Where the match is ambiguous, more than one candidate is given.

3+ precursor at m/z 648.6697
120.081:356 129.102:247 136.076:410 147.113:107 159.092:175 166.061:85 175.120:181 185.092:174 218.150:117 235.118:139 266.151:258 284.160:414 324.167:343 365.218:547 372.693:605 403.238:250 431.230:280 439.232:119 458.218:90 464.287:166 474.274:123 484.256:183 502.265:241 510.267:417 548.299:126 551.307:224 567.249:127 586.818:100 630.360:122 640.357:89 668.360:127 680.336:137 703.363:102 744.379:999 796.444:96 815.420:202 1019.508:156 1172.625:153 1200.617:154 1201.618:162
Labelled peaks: y1 at 175.120; y4 at 510.267; y5++ at 324.167; y6 at 744.379; y6++ at 372.693; y7 at 815.420; y9 at 1019.508; y14+++ at 548.299; b6 at 796.444; b10 at 1200.617; a10 at 1172.625; internal PH at 235.118; F immonium at 120.081; Y immonium at 136.076; W immonium at 159.092; b10 13C at 1201.618
Assignment: WDKPIREGFAPHTAYR (prob. 0.99)
Backbone bonds with an ion: 8 of 15
Neutral mass: 1942.987 Da
Specificity: one end was not made by the enzyme

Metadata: The peptides result from digestion with trypsin. Instrument used: Q Exactive HF.